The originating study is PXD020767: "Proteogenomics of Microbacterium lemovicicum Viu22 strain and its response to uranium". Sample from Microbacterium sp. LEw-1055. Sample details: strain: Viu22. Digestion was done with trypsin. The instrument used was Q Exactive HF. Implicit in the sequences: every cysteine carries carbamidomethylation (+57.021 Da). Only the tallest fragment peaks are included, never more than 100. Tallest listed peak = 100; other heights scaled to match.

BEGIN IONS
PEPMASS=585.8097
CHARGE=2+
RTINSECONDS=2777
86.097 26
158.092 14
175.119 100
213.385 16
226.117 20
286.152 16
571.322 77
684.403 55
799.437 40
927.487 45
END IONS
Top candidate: GSVGADLPAVER, good, 90%
Mods: none | Molecular formula: C49H83N15O18 | Calculated monoisotopic mass: 1169.6041 Da | Error: +0.7 ppm | Explained intensity: 96% | Bonds covered: 5 of 11 | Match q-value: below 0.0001 | Neutral mass: 1169.605 Da
Matched peaks: 175.119 (y1); 571.322 (y5); 684.403 (y6); 799.437 (y7); 927.487 (y9); 158.092 (y1-NH3); 286.152 (y2-H2O); 226.117 (b3-H2O); 86.097 (immonium L/I)